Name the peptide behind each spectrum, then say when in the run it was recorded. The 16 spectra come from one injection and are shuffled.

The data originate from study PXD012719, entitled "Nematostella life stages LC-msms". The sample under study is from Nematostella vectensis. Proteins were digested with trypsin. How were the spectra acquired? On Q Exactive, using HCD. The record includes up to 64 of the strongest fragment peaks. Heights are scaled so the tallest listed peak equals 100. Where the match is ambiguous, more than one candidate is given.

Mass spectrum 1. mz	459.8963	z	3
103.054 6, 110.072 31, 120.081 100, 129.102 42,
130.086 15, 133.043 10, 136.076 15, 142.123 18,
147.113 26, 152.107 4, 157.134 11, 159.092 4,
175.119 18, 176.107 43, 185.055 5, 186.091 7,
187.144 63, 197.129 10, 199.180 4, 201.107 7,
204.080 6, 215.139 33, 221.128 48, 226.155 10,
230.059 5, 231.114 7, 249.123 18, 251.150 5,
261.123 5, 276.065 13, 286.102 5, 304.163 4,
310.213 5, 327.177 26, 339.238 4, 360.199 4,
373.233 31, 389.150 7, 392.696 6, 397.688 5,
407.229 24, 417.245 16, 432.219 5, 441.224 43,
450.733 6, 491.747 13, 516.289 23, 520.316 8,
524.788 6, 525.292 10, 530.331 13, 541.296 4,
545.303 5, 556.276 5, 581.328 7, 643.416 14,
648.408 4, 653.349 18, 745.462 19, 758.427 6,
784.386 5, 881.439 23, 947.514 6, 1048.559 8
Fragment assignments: 175.119 (y1 +R); 360.199 (y3 +GQ); 516.289 (y5 +GV); 653.349 (y6 +H); 327.177 (y6^2); 784.386 (y7 +M); 392.696 (y7^2); 881.439 (y8 +P); 441.224 (y8^2); 491.747 (y9^2 +T); 249.123 (b2 +FT); 556.276 (y10-18^2); 231.114 (b2-18); 221.128 (a2); 110.072 (imm. H); 120.081 (imm. F)
Proposed sequence: FTFTPMHGVGQR
Conf.: 0.99
tR = 67.9 min

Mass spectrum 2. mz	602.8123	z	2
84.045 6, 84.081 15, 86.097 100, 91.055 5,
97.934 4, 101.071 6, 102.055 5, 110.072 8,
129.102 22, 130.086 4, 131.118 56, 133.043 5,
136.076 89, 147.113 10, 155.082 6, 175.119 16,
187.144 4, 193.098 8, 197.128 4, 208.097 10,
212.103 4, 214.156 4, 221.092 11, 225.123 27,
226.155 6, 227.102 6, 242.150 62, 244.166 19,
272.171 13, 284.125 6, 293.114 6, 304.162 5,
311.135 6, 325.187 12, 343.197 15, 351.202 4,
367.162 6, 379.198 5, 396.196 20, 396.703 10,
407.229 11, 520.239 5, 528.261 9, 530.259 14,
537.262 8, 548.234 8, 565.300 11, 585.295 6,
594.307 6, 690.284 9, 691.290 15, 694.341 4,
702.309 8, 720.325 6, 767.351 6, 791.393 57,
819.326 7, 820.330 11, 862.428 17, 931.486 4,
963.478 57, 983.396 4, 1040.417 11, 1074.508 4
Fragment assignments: 147.113 (y1 +K); 244.166 (y2 +P); 407.229 (y3 +Y); 565.300 (y5 +GT); 694.341 (y6 +E); 791.393 (y7 +P); 396.196 (y7^2); 862.428 (y8 +A); 963.478 (y9 +T); 242.150 (b2 +LQ); 343.197 (b3 +T); 129.102 (y1-18); 130.086 (y1-17); 226.155 (y2-18); 1074.508 (y10-17); 537.262 (y10-18^2); 225.123 (b2-17); 325.187 (b3-18); 214.156 (a2); 227.102 (internal-PE); 284.125 (internal-PEG); 548.234 (internal-PEGTY); 84.045 (imm. E-18); 84.081 (imm. K-17); 86.097 (imm. L/I); 101.071 (imm. Q); 102.055 (imm. E); 136.076 (imm. Y)
Proposed sequence: LQTAPEGTYPK
Conf.: 0.99
tR = 51.1 min

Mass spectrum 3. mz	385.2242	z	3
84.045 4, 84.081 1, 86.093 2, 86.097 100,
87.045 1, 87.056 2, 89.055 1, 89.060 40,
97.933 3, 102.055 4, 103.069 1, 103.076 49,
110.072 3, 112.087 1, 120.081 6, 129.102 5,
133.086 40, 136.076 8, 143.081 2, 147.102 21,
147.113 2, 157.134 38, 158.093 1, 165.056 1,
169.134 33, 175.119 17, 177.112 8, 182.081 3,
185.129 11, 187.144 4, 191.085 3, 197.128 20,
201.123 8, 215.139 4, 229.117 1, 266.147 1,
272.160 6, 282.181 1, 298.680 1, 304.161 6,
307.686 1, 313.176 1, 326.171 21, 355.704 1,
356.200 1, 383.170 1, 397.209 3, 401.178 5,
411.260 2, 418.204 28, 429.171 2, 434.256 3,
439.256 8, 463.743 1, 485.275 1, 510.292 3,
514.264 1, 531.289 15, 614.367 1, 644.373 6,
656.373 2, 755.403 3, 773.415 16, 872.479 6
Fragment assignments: 175.119 (y1 +R); 304.161 (y2 +E); 418.204 (y3 +N); 531.289 (y4 +L); 266.147 (y4^2); 644.373 (y5 +I); 773.415 (y6 +E); 872.479 (y7 +V); 485.275 (y8^2 +P); 185.129 (b2 +AL); 282.181 (b3 +P); 510.292 (b5 +VE); 158.093 (y1-17); 401.178 (y3-17); 514.264 (y4-17); 755.403 (y6-18); 157.134 (a2); 169.134 (internal-PV-28); 197.128 (internal-PV); 201.123 (internal-VE-28); 229.117 (internal-VE); 326.171 (internal-PVE); 439.256 (internal-LPVE); 84.045 (imm. E-18); 86.097 (imm. L/I); 87.056 (imm. N); 102.055 (imm. E); 112.087 (imm. R-17)
Proposed sequence: ALPVEILNER
Conf.: 0.99
tR = 87.5 min

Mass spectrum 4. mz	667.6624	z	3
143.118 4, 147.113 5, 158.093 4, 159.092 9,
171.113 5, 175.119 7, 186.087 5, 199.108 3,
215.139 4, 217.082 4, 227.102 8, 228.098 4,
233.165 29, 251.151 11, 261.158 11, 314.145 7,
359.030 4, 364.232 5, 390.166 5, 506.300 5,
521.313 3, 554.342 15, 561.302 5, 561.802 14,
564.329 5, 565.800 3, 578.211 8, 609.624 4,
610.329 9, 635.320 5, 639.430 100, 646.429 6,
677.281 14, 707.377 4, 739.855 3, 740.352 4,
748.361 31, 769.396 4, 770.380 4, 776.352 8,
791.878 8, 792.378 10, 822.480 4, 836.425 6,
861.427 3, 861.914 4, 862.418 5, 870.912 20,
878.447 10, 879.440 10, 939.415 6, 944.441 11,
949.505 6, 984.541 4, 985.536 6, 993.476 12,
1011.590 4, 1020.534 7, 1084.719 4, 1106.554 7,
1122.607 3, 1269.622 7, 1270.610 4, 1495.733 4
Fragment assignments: 147.113 (y1 +K); 564.329 (y4 +NRF); 878.447 (y7 +NAE); 993.476 (y8 +D); 1106.554 (y9 +I); 1269.622 (y10 +Y); 635.320 (y10^2); 748.361 (y12^2 +PE); 791.878 (y13^2 +S); 870.912 (y15^2 +GT); 944.441 (y16^2 +F); 261.158 (b2 +IF); 861.427 (y7-17); 739.855 (y12-17^2); 861.914 (y15-18^2); 233.165 (a2); 390.166 (internal-PEY); 740.352 (y12-17^2+i); 792.378 (y13^2+i); 862.418 (y15-18^2+i)
Proposed sequence: IFGTSPEYIDNAENRFK
Conf.: 0.99
tR = 85.1 min

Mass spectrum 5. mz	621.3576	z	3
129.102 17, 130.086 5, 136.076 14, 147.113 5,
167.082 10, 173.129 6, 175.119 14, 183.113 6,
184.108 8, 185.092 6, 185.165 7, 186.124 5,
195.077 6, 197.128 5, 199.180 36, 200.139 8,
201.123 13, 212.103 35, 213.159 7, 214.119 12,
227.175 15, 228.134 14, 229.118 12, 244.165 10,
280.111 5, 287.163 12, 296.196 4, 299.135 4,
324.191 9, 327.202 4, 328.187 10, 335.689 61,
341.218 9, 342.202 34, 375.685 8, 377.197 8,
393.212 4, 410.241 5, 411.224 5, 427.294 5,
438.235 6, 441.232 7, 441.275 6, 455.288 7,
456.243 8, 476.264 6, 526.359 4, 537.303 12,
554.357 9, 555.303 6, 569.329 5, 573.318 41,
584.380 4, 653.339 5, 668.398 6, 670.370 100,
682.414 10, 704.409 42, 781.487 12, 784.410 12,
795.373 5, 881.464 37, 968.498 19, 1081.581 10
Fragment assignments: 175.119 (y1 +R); 377.197 (y3 +MA); 476.264 (y4 +V); 573.318 (y5 +P); 287.163 (y5^2); 670.370 (y6 +P); 335.689 (y6^2); 784.410 (y7 +N); 881.464 (y8 +P); 441.232 (y8^2); 968.498 (y9 +S); 1081.581 (y10 +L); 227.175 (b2 +LL); 342.202 (b3 +D); 455.288 (b4 +L); 554.357 (b5 +V); 682.414 (b6 +Q); 781.487 (b7 +V); 653.339 (y6-17); 324.191 (b3-18); 199.180 (a2); 427.294 (a4); 526.359 (a5); 167.082 (internal-SP-18); 173.129 (internal-LS-28); 183.113 (internal-LS-18); 184.108 (internal-PN-28); 185.092 (internal-SP); 185.165 (internal-LV-28); 197.128 (internal-PV); 200.139 (internal-VQ-28); 201.123 (internal-LS); 212.103 (internal-PN); 213.159 (internal-LV); 228.134 (internal-VQ); 229.118 (internal-LD); 299.135 (internal-SPN); 327.202 (internal-VQV); 328.187 (internal-DLV); 341.218 (internal-LVQ); 456.243 (internal-DLVQ)
Proposed sequence: LLDLVQVLSPNPPVMAR
Conf.: 0.99
tR = 127.1 min

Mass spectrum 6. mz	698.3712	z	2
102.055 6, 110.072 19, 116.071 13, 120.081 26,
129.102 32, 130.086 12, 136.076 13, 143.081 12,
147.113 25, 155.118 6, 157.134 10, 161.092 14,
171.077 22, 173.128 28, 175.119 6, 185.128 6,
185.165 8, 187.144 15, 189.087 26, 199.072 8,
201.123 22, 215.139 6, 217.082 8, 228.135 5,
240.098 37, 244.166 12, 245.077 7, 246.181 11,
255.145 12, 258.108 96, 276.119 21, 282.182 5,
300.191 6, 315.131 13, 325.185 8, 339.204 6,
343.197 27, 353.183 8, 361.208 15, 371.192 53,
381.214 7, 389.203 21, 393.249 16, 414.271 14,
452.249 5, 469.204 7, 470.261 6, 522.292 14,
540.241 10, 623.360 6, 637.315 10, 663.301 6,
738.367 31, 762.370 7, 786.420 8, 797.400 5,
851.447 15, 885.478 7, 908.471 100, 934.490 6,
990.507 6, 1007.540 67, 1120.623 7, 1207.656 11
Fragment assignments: 147.113 (y1 +K); 246.181 (y2 +V); 393.249 (y3 +F); 522.292 (y4 +E); 637.315 (y5 +D); 738.367 (y6 +T); 851.447 (y7 +L); 908.471 (y8 +G); 1007.540 (y9 +V); 1120.623 (y10 +I); 1207.656 (y11 +S); 189.087 (b2 +ST); 276.119 (b3 +S); 389.203 (b4 +I); 129.102 (y1-18); 130.086 (y1-17); 990.507 (y9-17); 171.077 (b2-18); 258.108 (b3-18); 371.192 (b4-18); 470.261 (b5-18); 161.092 (a2); 361.208 (a4); 173.128 (internal-SI-28); 187.144 (internal-LT-28); 199.072 (internal-TD-18); 201.123 (internal-SI); 215.139 (internal-LT); 217.082 (internal-TD); 245.077 (internal-DE); 282.182 (internal-SIV-18); 300.191 (internal-SIV); 102.055 (imm. E); 120.081 (imm. F)
Proposed sequence: STSIVGLTDEFVK
Conf.: 0.99
tR = 102.4 min

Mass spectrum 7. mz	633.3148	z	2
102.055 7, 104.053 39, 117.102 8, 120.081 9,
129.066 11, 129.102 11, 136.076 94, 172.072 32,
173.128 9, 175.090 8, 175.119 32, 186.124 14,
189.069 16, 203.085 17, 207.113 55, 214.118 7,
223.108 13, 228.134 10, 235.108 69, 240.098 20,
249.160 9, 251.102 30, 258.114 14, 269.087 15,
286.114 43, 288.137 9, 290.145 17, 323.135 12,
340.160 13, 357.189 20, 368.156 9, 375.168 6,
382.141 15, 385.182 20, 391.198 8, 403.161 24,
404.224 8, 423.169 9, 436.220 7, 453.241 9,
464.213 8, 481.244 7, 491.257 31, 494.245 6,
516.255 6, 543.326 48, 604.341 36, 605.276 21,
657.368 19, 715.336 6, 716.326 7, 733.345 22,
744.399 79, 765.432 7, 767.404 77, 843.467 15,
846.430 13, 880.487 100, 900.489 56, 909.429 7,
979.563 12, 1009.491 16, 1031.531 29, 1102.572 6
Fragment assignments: 175.119 (y1 +R); 543.326 (y5); 657.368 (y6 +N); 744.399 (y7 +S); 843.467 (y8 +V); 900.489 (y9 +G); 1031.531 (y10 +M); 1102.572 (y11 +A); 235.108 (b2 +YA); 423.169 (b4 +MG); 207.113 (a2); 288.137 (internal-MGV); 375.168 (internal-MGVS); 104.053 (imm. M); 136.076 (imm. Y)
Proposed sequence: YAMGVSNPSALR
Conf.: 0.90
tR = 65.6 min

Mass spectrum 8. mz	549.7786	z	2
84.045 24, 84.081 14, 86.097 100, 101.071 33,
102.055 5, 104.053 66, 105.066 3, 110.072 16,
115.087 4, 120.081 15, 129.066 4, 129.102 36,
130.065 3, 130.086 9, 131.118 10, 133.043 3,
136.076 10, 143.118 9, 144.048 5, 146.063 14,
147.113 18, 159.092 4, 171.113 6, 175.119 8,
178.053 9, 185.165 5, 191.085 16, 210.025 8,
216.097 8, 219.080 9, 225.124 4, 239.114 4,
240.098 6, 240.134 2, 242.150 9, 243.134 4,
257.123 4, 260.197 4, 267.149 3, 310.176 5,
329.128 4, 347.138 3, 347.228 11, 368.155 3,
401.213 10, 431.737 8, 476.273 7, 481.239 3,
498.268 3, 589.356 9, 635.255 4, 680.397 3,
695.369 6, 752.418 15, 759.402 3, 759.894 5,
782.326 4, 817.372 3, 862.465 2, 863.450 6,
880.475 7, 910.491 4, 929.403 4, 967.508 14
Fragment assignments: 147.113 (y1 +K); 260.197 (y2 +L); 347.228 (y3 +S); 476.273 (y4 +E); 589.356 (y5 +L); 752.418 (y6 +Y); 880.475 (y7 +Q); 967.508 (y8 +S); 219.080 (b2 +MS); 347.138 (b3 +Q); 129.102 (y1-18); 130.086 (y1-17); 862.465 (y7-18); 863.450 (y7-17); 431.737 (y7-18^2); 329.128 (b3-18); 191.085 (a2); 216.097 (internal-SQ); 225.124 (internal-LE-18); 243.134 (internal-LE); 84.045 (imm. E-18); 84.081 (imm. K-17); 86.097 (imm. L/I); 101.071 (imm. Q); 102.055 (imm. E); 104.053 (imm. M); 136.076 (imm. Y)
Proposed sequence: MSQYLESLK
Conf.: 0.99
tR = 68.7 min

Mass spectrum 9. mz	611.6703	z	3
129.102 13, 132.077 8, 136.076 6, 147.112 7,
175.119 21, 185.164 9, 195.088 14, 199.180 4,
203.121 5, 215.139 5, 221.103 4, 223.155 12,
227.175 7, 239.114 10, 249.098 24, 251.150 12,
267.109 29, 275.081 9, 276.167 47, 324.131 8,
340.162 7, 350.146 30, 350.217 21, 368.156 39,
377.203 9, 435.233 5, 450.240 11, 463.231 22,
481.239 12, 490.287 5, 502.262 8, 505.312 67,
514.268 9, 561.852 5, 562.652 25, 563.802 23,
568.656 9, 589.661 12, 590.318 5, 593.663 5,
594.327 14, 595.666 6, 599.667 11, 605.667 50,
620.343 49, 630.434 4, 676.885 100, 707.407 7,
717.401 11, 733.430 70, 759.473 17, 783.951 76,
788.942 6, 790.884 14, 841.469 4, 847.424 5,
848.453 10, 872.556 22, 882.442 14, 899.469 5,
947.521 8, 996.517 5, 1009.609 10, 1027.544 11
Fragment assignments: 175.119 (y1 +R); 276.167 (y2 +T); 502.262 (y4 +PE); 899.469 (y8); 450.240 (y8^2); 514.268 (y9^2 +Q); 563.802 (y10^2 +V); 620.343 (y11^2 +L); 676.885 (y12^2 +L); 733.430 (y13^2 +I); 783.951 (y14^2 +T); 568.656 (y15^3 +H); 267.109 (b2 +(ac)-SH); 368.156 (b3 +T); 481.239 (b4 +I); 594.327 (b5 +L); 707.407 (b6 +L); 882.442 (y8-17); 249.098 (b2-18); 350.146 (b3-18); 463.231 (b4-18); 239.114 (a2); 340.162 (a3); 605.667 (prec-18^3); 199.180 (internal-IL-28); 215.139 (internal-TI); 227.175 (internal-IL)
Proposed sequence: (ac)-SHTILLVQPGSRPETR
Conf.: 0.99
Apparently also in the isolation window: VIHLETLLKR (2+, m/z 611.39): 350.217 (b3); 630.434 (y5); 759.473 (y6); 872.556 (y7); 1009.609 (y8)
tR = 67.2 min

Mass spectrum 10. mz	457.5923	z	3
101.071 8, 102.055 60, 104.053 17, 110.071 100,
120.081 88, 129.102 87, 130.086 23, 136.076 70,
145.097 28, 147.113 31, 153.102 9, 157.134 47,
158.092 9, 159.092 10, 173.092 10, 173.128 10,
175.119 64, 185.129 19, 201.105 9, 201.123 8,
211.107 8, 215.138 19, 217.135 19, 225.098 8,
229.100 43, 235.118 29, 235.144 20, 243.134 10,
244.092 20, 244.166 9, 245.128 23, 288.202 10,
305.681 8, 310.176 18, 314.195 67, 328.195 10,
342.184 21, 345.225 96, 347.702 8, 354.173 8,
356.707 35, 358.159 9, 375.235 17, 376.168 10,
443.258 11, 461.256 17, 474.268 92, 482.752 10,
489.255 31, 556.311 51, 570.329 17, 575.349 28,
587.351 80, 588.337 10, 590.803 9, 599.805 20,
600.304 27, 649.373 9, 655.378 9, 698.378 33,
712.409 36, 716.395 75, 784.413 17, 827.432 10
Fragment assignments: 175.119 (y1 +R); 288.202 (y2 +L); 345.225 (y3 +G); 474.268 (y4 +E); 587.351 (y5 +L); 716.395 (y6 +E); 185.129 (b2 +AL); 556.311 (b5 +KNE); 655.378 (b6 +V); 328.195 (b6^2); 784.413 (b7 +E); 158.092 (y1-17); 570.329 (y5-17); 698.378 (y6-18); 157.134 (a2); 358.159 (internal-EVE); 102.055 (imm. E)
Proposed sequence: ALKNEVELEGLR
Conf.: 0.99
tR = 63.1 min

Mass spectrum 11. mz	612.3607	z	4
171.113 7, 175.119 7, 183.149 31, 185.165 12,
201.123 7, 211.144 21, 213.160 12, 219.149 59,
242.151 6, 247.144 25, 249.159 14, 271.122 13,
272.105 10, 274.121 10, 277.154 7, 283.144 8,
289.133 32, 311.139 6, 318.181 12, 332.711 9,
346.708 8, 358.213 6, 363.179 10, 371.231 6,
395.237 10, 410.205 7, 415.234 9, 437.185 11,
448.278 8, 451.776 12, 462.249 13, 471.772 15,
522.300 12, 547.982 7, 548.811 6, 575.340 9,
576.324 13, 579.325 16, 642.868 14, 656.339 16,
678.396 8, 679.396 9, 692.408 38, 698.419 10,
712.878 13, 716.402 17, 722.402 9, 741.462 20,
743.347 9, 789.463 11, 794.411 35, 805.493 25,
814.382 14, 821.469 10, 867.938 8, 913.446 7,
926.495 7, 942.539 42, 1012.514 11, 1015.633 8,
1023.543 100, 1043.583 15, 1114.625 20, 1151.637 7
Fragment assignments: 448.278 (y4); 698.419 (y6 +HI); 942.539 (y8 +PF); 471.772 (y8^2); 1043.583 (y9 +T); 522.300 (y9^2); 1114.625 (y10 +A); 642.868 (y12^2 +GI); 716.402 (y13^2 +F); 821.469 (y15^2 +PL); 547.982 (y15^3); 579.325 (b5); 692.408 (b6 +I); 346.708 (b6^2); 805.493 (b7 +L); 451.776 (b8^2 +P); 1015.633 (b9 +L); 548.811 (y10-18^2); 242.151 (internal-GIA); 318.181 (internal-LFG); 358.213 (internal-PLF); 415.234 (internal-PLFG)
Proposed sequence: KHEAIILPLFGIATPFHISTIK
Conf.: 0.99
tR = 113.6 min

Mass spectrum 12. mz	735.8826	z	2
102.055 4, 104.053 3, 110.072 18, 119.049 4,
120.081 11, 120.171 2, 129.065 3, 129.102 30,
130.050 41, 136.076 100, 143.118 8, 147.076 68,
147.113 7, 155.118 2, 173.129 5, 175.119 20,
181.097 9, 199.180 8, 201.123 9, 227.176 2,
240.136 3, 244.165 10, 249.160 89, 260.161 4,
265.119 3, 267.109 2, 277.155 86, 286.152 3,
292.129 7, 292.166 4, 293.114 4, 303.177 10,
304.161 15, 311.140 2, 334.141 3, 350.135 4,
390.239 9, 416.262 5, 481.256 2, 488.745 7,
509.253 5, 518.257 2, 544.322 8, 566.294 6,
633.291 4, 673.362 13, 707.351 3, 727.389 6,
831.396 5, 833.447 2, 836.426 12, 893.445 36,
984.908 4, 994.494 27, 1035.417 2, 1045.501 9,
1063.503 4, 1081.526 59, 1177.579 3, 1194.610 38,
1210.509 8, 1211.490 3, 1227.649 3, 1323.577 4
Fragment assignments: 175.119 (y1 +R); 303.177 (y2 +Q); 416.262 (y3 +I); 544.322 (y4 +Q); 673.362 (y5 +E); 836.426 (y6 +Y); 893.445 (y7 +G); 994.494 (y8 +T); 1081.526 (y9 +S); 1194.610 (y10 +L); 277.155 (b2 +YL); 390.239 (b3 +L); 286.152 (y2-17); 488.745 (y8-18^2); 1177.579 (y10-17); 249.160 (a2); 173.129 (internal-LS-28); 199.180 (internal-LL-28); 201.123 (internal-LS); 227.176 (internal-LL); 265.119 (internal-YE-28); 293.114 (internal-YE); 350.135 (internal-GYE); 102.055 (imm. E); 136.076 (imm. Y)
Proposed sequence: YLLSTGYEQIQR
Conf.: 0.99
tR = 80.4 min

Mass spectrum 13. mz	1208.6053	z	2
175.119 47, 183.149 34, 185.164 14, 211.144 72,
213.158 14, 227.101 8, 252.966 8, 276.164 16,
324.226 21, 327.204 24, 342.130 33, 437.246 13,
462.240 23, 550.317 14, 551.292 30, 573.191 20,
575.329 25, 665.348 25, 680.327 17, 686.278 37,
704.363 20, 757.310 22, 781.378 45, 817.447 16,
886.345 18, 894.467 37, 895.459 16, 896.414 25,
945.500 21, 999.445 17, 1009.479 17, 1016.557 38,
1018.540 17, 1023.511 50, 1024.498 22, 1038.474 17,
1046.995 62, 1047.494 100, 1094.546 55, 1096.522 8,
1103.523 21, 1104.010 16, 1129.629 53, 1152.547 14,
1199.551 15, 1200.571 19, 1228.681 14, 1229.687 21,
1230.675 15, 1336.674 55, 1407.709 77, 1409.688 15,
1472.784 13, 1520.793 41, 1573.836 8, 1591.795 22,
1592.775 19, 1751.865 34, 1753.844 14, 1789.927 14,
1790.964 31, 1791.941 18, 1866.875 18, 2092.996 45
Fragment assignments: 175.119 (y1 +R); 437.246 (y3 +YV); 551.292 (y4 +N); 680.327 (y5 +E); 781.378 (y6 +T); 894.467 (y7 +L); 1023.511 (y8 +E); 1094.546 (y9 +A); 1336.674 (y11 +EL); 1407.709 (y12 +A); 704.363 (y12^2); 1520.793 (y13 +L); 1751.865 (y15 +C(cam)A); 1866.875 (y16 +D); 2092.996 (y18 +PE); 1046.995 (y18^2); 1103.523 (y19^2 +L); 211.144 (b2 +LP); 324.226 (b3 +L); 550.317 (b5 +PE); 665.348 (b6 +D); 896.414 (b8 +C(cam)A); 1573.836 (y14-18); 1038.474 (y18-17^2); 183.149 (a2); 227.101 (internal-PE); 342.130 (internal-PED); 686.278 (internal-PEDC(cam)AL); 1047.494 (y18^2+i)
Proposed sequence: LPLPEDC(cam)ALAELAELTENYVR
Conf.: 0.99
tR = 157.3 min

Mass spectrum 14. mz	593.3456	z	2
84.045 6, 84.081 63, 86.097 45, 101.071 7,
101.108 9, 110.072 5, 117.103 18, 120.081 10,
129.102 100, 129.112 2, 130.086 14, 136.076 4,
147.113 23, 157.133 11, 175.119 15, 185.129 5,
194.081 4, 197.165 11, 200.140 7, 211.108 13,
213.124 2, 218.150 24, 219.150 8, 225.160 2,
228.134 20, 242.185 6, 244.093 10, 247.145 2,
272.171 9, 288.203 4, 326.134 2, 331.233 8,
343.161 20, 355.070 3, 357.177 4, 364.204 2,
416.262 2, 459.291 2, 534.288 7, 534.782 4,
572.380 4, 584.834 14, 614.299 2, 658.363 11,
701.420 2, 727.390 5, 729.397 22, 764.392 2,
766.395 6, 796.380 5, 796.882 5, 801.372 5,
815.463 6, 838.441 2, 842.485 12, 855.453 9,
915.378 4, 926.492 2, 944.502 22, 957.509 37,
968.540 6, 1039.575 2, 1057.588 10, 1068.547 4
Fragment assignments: 147.113 (y1 +K); 218.150 (y2 +A); 331.233 (y3 +I); 459.291 (y4 +Q); 572.380 (y5 +L); 701.420 (y6 +E); 815.463 (y7 +N); 944.502 (y8 +E); 1057.588 (y9 +I); 242.185 (b2 +KI); 727.390 (b6); 364.204 (b6^2); 855.453 (b7 +Q); 968.540 (b8 +I); 1039.575 (b9 +A); 129.102 (y1-18); 130.086 (y1-17); 200.140 (y2-18); 926.492 (y8-18); 225.160 (b2-17); 838.441 (b7-17); 101.108 (a1); 584.834 (prec-17^2); 357.177 (internal-IEN); 84.045 (imm. E-18); 84.081 (imm. K-17); 86.097 (imm. L/I); 101.071 (imm. Q)
Proposed sequence: KIENELQIAK
Conf.: 0.99
tR = 51.7 min

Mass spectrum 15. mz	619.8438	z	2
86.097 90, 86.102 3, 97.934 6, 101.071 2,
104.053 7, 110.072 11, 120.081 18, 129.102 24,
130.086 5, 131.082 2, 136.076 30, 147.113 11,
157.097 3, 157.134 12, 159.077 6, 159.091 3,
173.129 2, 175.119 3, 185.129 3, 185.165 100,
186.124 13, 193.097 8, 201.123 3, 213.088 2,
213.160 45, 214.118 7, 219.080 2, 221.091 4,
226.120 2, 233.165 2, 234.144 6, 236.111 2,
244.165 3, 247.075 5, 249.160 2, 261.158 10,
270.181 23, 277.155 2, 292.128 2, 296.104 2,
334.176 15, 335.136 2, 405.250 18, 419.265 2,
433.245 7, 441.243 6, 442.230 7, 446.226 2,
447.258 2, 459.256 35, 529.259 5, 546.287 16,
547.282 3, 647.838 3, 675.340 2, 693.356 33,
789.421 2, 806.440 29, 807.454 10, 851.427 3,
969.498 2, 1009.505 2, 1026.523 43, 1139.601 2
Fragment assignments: 147.113 (y1 +K); 261.158 (y2 +N); 459.256 (y4 +PT); 546.287 (y5 +S); 693.356 (y6 +F); 806.440 (y7 +I); 969.498 (y8 +Y); 1026.523 (y9 +G); 1139.601 (y10 +L); 213.160 (b2 +VL); 270.181 (b3 +G); 433.245 (b4 +Y); 129.102 (y1-18); 130.086 (y1-17); 441.243 (y4-18); 442.230 (y4-17); 529.259 (y5-17); 675.340 (y6-18); 789.421 (y7-17); 1009.505 (y9-17); 185.165 (a2); 405.250 (a4); 193.097 (internal-GY-28); 221.091 (internal-GY); 249.160 (internal-YI-28); 277.155 (internal-YI); 334.176 (internal-LGY); 447.258 (internal-LGYI); 86.097 (imm. L/I); 120.081 (imm. F); 136.076 (imm. Y)
Proposed sequence: VLGYIFSPTNK
Conf.: 0.99
tR = 87.3 min

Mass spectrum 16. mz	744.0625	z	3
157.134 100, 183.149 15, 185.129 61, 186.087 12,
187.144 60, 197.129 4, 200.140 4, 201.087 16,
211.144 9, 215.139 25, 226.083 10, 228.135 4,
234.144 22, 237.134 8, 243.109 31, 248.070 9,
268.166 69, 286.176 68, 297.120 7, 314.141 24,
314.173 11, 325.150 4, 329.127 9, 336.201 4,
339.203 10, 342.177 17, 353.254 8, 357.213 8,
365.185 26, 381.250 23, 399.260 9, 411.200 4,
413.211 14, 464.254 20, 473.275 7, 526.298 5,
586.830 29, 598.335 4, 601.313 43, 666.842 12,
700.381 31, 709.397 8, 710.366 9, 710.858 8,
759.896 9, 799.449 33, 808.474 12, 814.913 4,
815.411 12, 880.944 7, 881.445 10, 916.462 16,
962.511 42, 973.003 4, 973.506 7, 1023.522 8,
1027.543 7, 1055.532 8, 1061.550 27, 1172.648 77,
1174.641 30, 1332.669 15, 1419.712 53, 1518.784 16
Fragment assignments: 234.144 (y2 +SK); 365.185 (y3 +M); 464.254 (y4 +V); 601.313 (y5 +H); 700.381 (y6 +V); 799.449 (y7 +V); 962.511 (y8 +Y); 1172.648 (y10 +PL); 586.830 (y10^2); 1332.669 (y11 +C(cam)); 666.842 (y11^2); 1419.712 (y12 +S); 710.366 (y12^2); 1518.784 (y13 +V); 759.896 (y13^2); 880.944 (y15^2 +NQ); 916.462 (y16^2 +A); 973.003 (y17^2 +I); 1023.522 (y18^2 +T); 185.129 (b2 +AI); 286.176 (b3 +T); 399.260 (b4 +I); 342.177 (y6-17^2); 814.913 (y14-18^2); 815.411 (y14-17^2); 268.166 (b3-18); 381.250 (b4-18); 157.134 (a2); 183.149 (internal-PL-28); 186.087 (internal-AN); 187.144 (internal-IT-28); 197.129 (internal-IT-18); 200.140 (internal-QV-28); 211.144 (internal-PL); 215.139 (internal-IT); 228.135 (internal-QV); 237.134 (internal-VH); 243.109 (internal-NQ); 248.070 (internal-SC(cam)); 336.201 (internal-VVH); 413.211 (internal-ANQV); 473.275 (internal-PLYV); 881.445 (y15^2+i); 973.506 (y17^2+i)
Proposed sequence: AITIANQVSC(cam)PLYVVHVMSK
Conf.: 0.99
tR = 102.0 min